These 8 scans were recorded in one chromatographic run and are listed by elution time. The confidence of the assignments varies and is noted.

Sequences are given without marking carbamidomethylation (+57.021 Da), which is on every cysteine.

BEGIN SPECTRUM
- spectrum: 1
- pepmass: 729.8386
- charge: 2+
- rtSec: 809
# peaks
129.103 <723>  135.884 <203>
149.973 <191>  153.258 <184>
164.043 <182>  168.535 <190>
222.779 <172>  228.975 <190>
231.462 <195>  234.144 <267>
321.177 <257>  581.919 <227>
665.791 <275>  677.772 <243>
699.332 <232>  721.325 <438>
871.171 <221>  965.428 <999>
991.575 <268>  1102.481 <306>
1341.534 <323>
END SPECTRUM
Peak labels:
234.144,y2+
321.177,y3+
699.332,y6+
965.428,y8+
1102.481,y9+
665.791,y11++
129.103,y1-H2O+
721.325,parent-NH3++
Plausible peptides:
#1 KNNHHEENISSK and a sodium ion in place of a proton (+21.982 Da), position not fixed by the fragments, probability 0.90
Protein's organism: Mus musculus
Measured neutral mass: 1457.663 Da

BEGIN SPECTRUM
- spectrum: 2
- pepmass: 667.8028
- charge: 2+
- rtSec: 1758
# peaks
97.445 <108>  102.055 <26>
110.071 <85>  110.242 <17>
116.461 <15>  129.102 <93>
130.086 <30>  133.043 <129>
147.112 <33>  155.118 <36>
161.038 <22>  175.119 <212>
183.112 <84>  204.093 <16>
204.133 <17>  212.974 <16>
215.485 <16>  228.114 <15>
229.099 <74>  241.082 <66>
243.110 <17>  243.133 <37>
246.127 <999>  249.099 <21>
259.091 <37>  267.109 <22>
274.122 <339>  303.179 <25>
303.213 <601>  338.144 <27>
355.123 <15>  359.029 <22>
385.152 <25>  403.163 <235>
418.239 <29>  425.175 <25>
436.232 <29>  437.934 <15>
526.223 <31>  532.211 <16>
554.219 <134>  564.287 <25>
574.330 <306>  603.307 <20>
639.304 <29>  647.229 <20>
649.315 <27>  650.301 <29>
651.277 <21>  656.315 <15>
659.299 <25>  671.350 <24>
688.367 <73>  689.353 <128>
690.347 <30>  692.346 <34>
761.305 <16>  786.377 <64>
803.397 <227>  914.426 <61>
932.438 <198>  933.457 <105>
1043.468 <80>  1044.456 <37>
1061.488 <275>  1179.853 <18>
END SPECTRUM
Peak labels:
175.119,y1+
303.213,y2+
418.239,y3+
574.330,y5+
688.367,y6+
803.397,y7+
932.438,y8+
1061.488,y9+
274.122,b2+
403.163,b3+
532.211,b4+
647.229,b5+
671.350,y6-NH3+
786.377,y7-NH3+
914.426,y8-H2O+
1043.468,y9-H2O+
1044.456,y9-NH3+
385.152,b3-H2O+
133.043,a1+
246.127,a2+
241.082,int(EE-H2O)
243.133,int(LE)
259.091,int(EE)
102.055,immonium E
Plausible peptides:
#1 CLEEN[Deamidated]NGVDKR, probability 0.60
#2 CLEENN[Deamidated]GVDKR, probability 0.40
Measured neutral mass: 1333.591 Da

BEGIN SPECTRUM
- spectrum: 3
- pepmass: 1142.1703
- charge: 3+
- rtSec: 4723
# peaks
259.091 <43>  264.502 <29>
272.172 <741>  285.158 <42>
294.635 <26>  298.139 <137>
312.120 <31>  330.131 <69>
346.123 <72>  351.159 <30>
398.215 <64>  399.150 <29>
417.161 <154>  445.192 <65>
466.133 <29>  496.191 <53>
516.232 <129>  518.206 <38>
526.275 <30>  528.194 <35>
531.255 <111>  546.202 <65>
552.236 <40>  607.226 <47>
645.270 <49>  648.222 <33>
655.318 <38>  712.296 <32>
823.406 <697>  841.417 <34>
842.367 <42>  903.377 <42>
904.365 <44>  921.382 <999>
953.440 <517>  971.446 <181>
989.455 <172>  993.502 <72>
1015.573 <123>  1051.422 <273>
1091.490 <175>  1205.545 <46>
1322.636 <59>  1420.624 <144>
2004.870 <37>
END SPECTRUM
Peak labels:
272.172,y2+
496.191,y4+
921.382,y8+
1091.490,y10+
1420.624,y13+
445.192,b4+
516.232,b5+
645.270,b6+
2004.870,b18+
398.215,y4-H3PO4+
526.275,y5-H3PO4+
607.226,y5-NH3+
655.318,y6-H3PO4+
823.406,y8-H3PO4+
903.377,y8-H2O+
904.365,y8-NH3+
993.502,y10-H3PO4+
1322.636,y13-H3PO4+
298.139,b3-H2O+
259.091,int(EE)
285.158,int(NGL)
312.120,int(EEA-H2O)
330.131,int(EEA)
346.123,int(SEE)
417.161,int(SEEA)
Plausible peptides:
#1 VSEEAESQQWDTSKGDQVSQNGLPAEQGS[Phospho]PR, probability 0.90
Formula: C137H215N42O59P
Protein's organism: Mus musculus
Measured neutral mass: 3423.489 Da

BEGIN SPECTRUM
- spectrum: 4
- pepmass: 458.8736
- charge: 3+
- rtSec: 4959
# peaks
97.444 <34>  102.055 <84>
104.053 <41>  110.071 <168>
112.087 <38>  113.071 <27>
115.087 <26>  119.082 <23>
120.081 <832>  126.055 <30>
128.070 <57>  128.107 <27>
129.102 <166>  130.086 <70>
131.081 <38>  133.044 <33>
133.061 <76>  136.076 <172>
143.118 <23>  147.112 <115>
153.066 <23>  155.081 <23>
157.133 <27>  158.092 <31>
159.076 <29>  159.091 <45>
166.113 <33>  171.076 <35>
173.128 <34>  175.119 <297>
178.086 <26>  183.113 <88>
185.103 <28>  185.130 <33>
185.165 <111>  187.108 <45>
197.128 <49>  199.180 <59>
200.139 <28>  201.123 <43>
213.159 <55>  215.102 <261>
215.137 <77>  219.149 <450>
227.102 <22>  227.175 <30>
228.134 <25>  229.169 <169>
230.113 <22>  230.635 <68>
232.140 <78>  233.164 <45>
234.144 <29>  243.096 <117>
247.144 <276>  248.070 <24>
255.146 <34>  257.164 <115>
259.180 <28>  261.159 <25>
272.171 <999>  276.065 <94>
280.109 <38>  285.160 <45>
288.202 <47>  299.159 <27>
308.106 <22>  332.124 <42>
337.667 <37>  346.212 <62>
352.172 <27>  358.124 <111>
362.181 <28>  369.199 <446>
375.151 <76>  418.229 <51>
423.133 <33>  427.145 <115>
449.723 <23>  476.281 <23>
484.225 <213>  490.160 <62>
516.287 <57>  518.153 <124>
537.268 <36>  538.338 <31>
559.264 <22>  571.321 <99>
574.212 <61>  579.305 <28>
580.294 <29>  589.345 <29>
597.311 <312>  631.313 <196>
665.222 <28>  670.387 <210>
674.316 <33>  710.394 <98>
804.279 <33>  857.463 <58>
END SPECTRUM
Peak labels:
175.119,y1+
232.140,y2+
369.199,y3+
185.103,y3++
484.225,y4+
597.311,y5+
299.159,y5++
710.394,y6+
857.463,y7+
243.096,b2+
358.124,b3+
518.153,b4+
665.222,b5+
158.092,y1-NH3+
352.172,y3-NH3+
579.305,y5-H2O+
215.102,a2+
490.160,a4+
423.133,int(DCF)
102.055,immonium E
110.071,immonium H
112.087,immonium R-NH3
120.081,immonium F
133.044,immonium C(cam)
Plausible peptides:
#1 [Delta:H(2)C(2)]-SEDCFILDHGR, probability 0.90
Protein's organism: Mus musculus
Measured neutral mass: 1373.599 Da

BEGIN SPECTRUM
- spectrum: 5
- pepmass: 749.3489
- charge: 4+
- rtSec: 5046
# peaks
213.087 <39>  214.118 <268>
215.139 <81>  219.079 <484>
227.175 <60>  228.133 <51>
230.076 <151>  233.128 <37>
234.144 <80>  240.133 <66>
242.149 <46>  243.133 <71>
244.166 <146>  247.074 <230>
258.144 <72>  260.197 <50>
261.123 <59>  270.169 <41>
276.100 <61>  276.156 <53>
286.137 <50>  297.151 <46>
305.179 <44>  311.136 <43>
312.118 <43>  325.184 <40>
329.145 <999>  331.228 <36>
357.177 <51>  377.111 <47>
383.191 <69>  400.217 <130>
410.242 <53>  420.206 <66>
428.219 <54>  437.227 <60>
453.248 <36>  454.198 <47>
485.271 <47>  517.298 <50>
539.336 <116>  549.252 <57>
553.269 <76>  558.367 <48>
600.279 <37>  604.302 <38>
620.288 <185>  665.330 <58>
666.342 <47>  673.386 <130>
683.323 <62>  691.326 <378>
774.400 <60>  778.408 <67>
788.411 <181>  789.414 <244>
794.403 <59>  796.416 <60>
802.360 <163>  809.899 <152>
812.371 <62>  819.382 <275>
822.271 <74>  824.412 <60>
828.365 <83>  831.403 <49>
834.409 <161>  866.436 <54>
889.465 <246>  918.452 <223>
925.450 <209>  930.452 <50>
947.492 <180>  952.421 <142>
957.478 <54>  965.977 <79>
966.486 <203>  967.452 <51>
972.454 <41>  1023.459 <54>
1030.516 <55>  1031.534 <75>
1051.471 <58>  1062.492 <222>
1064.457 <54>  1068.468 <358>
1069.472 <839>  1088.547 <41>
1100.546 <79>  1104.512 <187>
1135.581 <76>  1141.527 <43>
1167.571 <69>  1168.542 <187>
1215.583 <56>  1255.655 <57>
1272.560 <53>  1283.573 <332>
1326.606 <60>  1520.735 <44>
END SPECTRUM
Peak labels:
276.156,y2+
517.298,y4+
774.400,y6+
1031.534,y8+
809.899,y13++
866.436,y14++
965.977,y16++
247.074,b2+
822.271,b7+
258.144,y2-H2O+
1255.655,y10-H2O+
957.478,y16-NH3++
1135.581,y19-NH3++
219.079,a2+
966.486,y16++ isotope
Plausible peptides:
#1 DMAQM[Oxidation]NDLQAQIEESNKEKQELQEK isolated at M+1, probability 0.30
#2 DMAQM[Oxidation]NDLQAQ[Deamidated]IEESNKEKQELQEK, probability 0.30
#3 DMAQM[Oxidation]NDLQ[Deamidated]AQIEESNKEKQELQEK, probability 0.25
Protein's organism: Mus musculus
Measured neutral mass: 2993.366 Da (M+1 peak)

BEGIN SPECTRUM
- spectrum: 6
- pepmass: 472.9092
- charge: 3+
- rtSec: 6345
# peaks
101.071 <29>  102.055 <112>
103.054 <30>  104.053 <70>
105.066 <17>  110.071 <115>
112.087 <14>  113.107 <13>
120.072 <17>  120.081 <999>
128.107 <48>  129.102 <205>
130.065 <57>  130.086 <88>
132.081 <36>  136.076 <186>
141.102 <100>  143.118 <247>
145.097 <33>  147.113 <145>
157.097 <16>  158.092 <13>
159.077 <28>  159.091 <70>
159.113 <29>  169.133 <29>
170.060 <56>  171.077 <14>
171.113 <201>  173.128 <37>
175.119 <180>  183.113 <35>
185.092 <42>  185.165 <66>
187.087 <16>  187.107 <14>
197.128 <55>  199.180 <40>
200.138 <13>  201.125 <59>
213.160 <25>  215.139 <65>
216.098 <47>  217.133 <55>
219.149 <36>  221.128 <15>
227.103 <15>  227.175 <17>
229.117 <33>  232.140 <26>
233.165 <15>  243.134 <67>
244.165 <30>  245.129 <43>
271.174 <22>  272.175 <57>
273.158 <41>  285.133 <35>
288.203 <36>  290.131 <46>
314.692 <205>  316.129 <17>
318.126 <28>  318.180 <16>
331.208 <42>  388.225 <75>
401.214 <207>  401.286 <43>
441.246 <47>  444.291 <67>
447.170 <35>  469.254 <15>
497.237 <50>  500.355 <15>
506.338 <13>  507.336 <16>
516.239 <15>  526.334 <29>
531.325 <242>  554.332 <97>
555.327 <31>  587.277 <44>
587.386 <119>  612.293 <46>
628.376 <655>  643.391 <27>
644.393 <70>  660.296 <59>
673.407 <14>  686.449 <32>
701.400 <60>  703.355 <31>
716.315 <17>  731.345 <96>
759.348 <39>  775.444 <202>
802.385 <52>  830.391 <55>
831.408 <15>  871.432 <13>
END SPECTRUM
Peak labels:
175.119,y1+
401.214,y3+
516.239,y4+
587.277,y5+
716.315,y6+
441.246,b3+
221.128,b3++
554.332,b4+
701.400,b5+
158.092,y1-NH3+
285.133,y5-H2O++
128.107,a1+
526.334,a4+
673.407,a5+
102.055,immonium E
112.087,immonium R-NH3
120.081,immonium F
Plausible peptides:
#1 [Acetyl]-LRELFEADPER, probability 0.50
Measured neutral mass: 1415.706 Da

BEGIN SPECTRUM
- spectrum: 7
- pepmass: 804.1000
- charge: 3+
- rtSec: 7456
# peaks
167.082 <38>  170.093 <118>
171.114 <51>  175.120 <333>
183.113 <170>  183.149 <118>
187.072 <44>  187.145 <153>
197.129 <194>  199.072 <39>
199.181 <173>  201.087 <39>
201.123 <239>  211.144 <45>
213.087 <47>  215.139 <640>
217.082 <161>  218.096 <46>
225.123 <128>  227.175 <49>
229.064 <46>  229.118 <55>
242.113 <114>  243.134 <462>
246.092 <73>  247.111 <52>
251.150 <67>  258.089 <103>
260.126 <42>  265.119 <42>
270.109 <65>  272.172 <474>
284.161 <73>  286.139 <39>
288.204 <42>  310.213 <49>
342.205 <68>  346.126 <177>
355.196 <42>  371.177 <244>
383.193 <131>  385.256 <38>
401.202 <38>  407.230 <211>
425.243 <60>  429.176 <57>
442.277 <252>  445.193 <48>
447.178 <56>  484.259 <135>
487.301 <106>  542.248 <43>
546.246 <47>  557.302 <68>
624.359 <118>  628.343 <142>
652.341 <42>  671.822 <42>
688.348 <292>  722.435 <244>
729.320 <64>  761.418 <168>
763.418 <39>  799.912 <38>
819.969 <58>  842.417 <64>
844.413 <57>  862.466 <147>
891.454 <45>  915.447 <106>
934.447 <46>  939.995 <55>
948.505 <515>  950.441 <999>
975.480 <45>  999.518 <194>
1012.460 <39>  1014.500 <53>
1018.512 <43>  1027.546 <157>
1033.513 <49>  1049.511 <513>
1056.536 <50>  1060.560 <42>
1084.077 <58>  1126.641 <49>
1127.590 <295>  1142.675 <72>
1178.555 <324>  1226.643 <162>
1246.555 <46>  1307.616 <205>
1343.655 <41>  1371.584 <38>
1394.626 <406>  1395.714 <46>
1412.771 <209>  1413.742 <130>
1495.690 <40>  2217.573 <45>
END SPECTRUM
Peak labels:
175.120,y1+
487.301,y4+
624.359,y5+
761.418,y6+
862.466,y7+
999.518,y8+
1127.590,y9+
1226.643,y10+
1412.771,y12+
763.418,y13++
819.969,y14++
948.505,y16++
1027.546,y18++
1084.077,y19++
243.134,b2+
1395.714,y12-NH3+
891.454,y15-NH3++
939.995,y16-NH3++
225.123,b2-H2O+
425.243,b4-H2O+
215.139,a2+
371.177,int(PCL)
484.259,int(PCLI)
Plausible peptides:
#1 ELISAPCLISVVQHTHHAIQR isolated at M+1, probability 0.99
Formula: C105H173N33O30S
Protein's organism: Mus musculus
Measured neutral mass: 2409.278 Da (M+1 peak)

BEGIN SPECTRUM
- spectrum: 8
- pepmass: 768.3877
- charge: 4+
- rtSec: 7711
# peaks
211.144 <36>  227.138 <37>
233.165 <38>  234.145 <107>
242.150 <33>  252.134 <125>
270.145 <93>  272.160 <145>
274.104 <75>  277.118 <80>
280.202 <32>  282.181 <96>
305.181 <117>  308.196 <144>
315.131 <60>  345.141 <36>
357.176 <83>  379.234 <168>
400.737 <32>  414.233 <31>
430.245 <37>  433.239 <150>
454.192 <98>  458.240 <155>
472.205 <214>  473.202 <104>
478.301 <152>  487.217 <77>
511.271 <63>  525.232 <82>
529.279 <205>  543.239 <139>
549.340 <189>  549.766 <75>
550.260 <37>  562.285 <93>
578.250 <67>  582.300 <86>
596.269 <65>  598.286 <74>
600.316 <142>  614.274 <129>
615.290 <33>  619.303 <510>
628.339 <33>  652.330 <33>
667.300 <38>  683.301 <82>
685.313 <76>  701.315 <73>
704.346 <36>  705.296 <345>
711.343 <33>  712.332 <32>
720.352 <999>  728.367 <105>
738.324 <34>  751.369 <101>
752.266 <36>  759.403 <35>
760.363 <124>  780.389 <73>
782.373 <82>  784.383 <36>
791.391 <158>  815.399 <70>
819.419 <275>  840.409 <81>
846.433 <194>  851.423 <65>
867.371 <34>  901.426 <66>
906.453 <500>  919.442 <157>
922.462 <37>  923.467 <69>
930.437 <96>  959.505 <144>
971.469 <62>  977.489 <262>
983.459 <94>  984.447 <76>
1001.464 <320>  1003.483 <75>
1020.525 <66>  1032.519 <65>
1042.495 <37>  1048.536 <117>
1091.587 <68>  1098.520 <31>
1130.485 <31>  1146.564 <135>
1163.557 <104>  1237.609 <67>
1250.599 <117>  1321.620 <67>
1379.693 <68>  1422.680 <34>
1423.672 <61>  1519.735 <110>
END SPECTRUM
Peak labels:
234.145,y2+
305.181,y3+
433.239,y4+
562.285,y5+
619.303,y6+
720.352,y7+
819.419,y8+
906.453,y9+
977.489,y10+
1048.536,y11+
1163.557,y12+
1250.599,y13+
1321.620,y14+
1422.680,y15+
1519.735,y16+
760.363,y16++
272.160,b3+
458.240,b4+
529.279,b5+
600.316,b6+
728.367,b7+
815.399,b8+
930.437,b9+
1001.464,b10+
1098.520,b11+
1379.693,b14+
751.369,y16-H2O++
511.271,b5-H2O+
582.300,b6-H2O+
711.343,b7-NH3+
983.459,b10-H2O+
984.447,b10-NH3+
430.245,a4+
211.144,int(PL)
242.150,int(AVA)
252.134,int(APT-H2O)
270.145,int(APT)
274.104,int(SDA)
282.181,int(PLA)
308.196,int(PPL)
315.131,int(GEQ)
345.141,int(ASDA)
357.176,int(PTAS)
379.234,int(APPL)
472.205,int(PTASD)
478.301,int(PPLAV)
543.239,int(PTASDA)
549.340,int(PPLAVA)
1423.672,y15+ isotope
Plausible peptides:
#1 SALWAAQSDAPPLAVAPTASDAASVTGEQASK isolated at M+2, probability 0.99
Formula: C132H210N36O48
Protein's organism: Mus musculus
Measured neutral mass: 3069.522 Da (M+2 peak)

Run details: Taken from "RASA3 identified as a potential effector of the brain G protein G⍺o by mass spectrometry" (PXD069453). Organism(s): Mus musculus. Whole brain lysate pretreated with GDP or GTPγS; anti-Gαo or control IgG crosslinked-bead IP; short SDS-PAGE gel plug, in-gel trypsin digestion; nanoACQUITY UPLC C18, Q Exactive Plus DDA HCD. The sample: material: whole brain lysate immunoprecipitate; treatment: anti-Gαo IP, GTPγS; dose: 100 µM nucleotide; extract: gel plug in-gel tryptic digest. Enzymatic digestion was performed using trypsin. Instrument: Q Exactive Plus (fragmentation by HCD).